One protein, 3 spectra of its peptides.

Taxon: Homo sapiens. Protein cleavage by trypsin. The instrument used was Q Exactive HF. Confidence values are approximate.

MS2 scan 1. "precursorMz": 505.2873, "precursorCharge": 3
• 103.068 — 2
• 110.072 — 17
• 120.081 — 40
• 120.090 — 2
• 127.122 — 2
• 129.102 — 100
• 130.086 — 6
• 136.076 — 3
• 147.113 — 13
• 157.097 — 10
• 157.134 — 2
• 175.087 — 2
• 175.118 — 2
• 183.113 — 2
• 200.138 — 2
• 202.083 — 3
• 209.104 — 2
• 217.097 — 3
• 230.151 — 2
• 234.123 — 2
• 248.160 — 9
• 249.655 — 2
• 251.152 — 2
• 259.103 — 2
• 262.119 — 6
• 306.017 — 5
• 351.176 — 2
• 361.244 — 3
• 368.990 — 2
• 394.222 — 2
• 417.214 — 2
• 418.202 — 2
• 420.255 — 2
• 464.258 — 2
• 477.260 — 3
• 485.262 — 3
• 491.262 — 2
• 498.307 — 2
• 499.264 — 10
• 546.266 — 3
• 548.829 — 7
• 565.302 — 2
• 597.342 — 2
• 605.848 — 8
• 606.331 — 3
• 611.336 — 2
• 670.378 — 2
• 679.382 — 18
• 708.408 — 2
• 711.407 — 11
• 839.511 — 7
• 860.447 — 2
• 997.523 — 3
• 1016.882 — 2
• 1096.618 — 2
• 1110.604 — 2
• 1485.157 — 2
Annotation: y(1) = 147.113 | y(2) = 248.160 | y(3) = 361.244 | y(4) = 498.307 | y(4)²⁺ = 249.655 | y(7) = 711.407 | y(8) = 839.511 | y(8)²⁺ = 420.255 | y(11)²⁺ = 548.829 | y(12)²⁺ = 605.848 | y(13)²⁺ = 679.382 | b(2) = 157.097 | b(4) = 418.202 | y(1)-NH3 = 130.086 | y(2)-H2O = 230.151 | y(12)-NH3²⁺ = 597.342 | y(13)-H2O²⁺ = 670.378 | a(2) = 129.102 | int NS = 202.083 | int FN-CO = 234.123 | int HL = 251.152 | int NSG = 259.103 | int FN = 262.119 | int GGVH = 351.176 | immonium H = 110.072 | immonium F = 120.081
Peptide call: GVFNSGLKGGVHLTK, 0.99

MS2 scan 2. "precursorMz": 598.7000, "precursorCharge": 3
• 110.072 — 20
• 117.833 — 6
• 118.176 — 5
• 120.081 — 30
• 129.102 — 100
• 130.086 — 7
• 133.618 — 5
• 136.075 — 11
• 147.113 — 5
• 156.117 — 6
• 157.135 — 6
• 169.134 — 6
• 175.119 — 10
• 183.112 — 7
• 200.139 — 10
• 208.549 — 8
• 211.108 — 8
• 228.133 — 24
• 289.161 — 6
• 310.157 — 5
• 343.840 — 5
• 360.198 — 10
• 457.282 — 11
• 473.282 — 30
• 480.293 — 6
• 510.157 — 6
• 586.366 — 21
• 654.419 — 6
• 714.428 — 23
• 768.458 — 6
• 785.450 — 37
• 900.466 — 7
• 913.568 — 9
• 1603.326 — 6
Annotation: y(1) = 175.119 | y(3) = 289.161 | y(4) = 360.198 | y(5) = 473.282 | y(6) = 586.366 | y(7) = 714.428 | y(8) = 785.450 | y(9) = 913.568 | y(9)²⁺ = 457.282 | b(2) = 228.133 | b(7) = 768.458 | b(2)-NH3 = 211.108 | a(2) = 200.139
Peptide call: LNAKEIVLKAQILAGGR, 0.90

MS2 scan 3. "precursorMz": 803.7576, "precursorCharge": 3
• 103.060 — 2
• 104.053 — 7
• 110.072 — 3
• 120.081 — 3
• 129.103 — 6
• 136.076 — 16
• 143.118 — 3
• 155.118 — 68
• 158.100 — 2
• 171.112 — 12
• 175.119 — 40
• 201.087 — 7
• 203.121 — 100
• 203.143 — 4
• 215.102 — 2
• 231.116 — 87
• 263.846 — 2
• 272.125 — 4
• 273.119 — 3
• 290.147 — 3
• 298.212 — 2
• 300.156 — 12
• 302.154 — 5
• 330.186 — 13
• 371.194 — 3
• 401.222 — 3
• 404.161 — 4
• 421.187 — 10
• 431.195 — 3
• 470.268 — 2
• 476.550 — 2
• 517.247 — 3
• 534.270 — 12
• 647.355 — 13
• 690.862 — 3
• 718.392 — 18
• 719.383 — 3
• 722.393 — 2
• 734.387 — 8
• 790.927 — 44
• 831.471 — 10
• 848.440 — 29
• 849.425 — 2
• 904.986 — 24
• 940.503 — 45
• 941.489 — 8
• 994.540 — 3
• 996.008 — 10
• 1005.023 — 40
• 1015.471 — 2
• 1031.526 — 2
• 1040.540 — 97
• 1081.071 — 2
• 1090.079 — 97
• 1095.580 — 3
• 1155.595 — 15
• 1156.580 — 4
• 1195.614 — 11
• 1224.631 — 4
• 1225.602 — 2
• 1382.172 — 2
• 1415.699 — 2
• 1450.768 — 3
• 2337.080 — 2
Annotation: y(1) = 175.119 | y(2) = 290.147 | y(3) = 421.187 | y(4) = 534.270 | y(5) = 647.355 | y(6) = 718.392 | y(7) = 831.471 | y(8) = 994.540 | y(9) = 1095.580 | y(10) = 1224.631 | y(12)²⁺ = 734.387 | y(13)²⁺ = 790.927 | y(14)²⁺ = 848.440 | y(15)²⁺ = 904.986 | y(16)²⁺ = 940.503 | y(17)²⁺ = 1005.023 | y(18)²⁺ = 1040.540 | y(19)²⁺ = 1090.079 | y(20)²⁺ = 1155.595 | b(2) = 231.116 | b(3) = 330.186 | b(4) = 401.222 | y(2)-NH3 = 273.119 | y(3)-NH3 = 404.161 | y(4)-NH3 = 517.247 | y(17)-H2O²⁺ = 996.008 | y(18)-H2O²⁺ = 1031.526 | y(19)-H2O²⁺ = 1081.071 | a(2) = 203.121 | int VA-CO = 143.118 | int VA = 171.112 | int AE = 201.087 | int AEA = 272.125 | int LAI = 298.212 | int VAE = 300.156 | int MVA = 302.154 | int VAEA = 371.194 | int MVAE = 431.195 | immonium M = 104.053 | immonium Y = 136.076
Peptide call: VMVAEALDISRETYLAILMDR, 0.99

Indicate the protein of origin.
Succinate--CoA ligase [GDP-forming] subunit beta, mitochondrial (SUCLG2, Q96I99).

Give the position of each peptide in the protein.
LNAKEIVLKAQILAGGR (75-91), GVFNSGLKGGVHLTK (94-108), VMVAEALDISRETYLAILMDR (140-160).

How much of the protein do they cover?
Coverage 12% (53/432 residues).